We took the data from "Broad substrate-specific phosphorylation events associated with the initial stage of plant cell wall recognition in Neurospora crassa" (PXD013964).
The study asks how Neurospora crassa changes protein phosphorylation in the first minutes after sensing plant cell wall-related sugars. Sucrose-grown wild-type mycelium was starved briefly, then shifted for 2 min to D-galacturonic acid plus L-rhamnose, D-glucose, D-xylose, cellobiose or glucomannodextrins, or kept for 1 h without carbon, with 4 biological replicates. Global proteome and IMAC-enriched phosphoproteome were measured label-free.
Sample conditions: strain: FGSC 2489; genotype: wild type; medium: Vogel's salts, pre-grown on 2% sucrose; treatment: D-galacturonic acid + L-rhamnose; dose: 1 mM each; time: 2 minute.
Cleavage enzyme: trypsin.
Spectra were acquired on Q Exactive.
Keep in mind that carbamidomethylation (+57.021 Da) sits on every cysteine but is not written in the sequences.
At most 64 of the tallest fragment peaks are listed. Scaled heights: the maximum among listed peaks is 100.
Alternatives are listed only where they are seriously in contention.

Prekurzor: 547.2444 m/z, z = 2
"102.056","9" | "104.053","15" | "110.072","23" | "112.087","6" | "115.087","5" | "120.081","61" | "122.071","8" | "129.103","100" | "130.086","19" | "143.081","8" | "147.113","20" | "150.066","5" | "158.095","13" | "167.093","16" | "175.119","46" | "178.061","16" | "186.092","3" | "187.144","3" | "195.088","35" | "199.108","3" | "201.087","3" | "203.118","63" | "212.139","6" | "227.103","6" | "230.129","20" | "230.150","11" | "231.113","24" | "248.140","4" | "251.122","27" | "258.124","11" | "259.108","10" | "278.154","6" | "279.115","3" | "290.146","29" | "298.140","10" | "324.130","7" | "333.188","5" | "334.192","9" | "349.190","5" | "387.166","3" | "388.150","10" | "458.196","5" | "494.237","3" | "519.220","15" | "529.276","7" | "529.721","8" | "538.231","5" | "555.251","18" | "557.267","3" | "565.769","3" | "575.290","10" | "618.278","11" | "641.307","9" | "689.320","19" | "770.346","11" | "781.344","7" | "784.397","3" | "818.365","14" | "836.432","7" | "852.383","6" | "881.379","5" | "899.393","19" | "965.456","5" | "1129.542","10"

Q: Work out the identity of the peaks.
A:
175.12	y1+ +R
290.15	y2+ +D
519.22	y4+ +ND
618.28	y5+ +V
818.37	y7+ +EA
575.29	b5+
689.32	b6+ +N
158.10	y1-NH3+
258.12	b2-H2O+
259.11	b2-NH3+
387.17	b3-H2O+
388.15	b3-NH3+
458.20	b4-H2O+
557.27	b5-H2O+
248.14	a2+
102.06	immonium E
112.09	immonium R-NH3
120.08	immonium F

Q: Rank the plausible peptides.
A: QFEAVNDDR
Match confidence: 90%
Also possible: none

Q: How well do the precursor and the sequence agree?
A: The calculated m/z equals 547.2491; accordingly, the error equals -8.5 ppm.

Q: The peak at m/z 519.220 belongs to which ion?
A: The peak at m/z 519.220 is assigned to y4+, which represents the last 4 residues (NDDR), charge 1+.

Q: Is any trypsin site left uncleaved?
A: No missed sites.

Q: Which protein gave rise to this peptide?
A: mRNA processing protein (NCU00395, Q7RYR5), residues 247 to 255.